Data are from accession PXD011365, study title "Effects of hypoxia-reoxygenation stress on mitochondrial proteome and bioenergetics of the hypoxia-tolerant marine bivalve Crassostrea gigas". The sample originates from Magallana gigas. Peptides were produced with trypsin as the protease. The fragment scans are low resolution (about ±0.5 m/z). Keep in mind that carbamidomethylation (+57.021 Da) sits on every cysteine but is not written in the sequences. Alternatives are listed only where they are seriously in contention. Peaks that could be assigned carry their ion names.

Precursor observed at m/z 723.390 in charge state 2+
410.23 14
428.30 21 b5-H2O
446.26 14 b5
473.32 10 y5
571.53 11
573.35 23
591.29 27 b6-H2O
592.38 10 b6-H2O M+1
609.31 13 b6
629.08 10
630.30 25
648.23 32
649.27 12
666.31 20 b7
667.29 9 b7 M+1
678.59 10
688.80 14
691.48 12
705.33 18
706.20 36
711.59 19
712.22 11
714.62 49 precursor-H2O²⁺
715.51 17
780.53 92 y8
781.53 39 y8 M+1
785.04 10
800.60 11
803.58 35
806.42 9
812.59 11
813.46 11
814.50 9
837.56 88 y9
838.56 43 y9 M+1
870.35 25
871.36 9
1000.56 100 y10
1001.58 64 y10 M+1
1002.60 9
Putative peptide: GTSSIYGPPIAGAVR
Confidence: 0.90
Molecular formula: C64H104N18O20
Calculated mass: 1444.7674 Da
Matched intensity: 60%
Measured neutral mass: 1444.765 Da
Order not shown by the fragments: G1-I5, P8-I10, A11-R15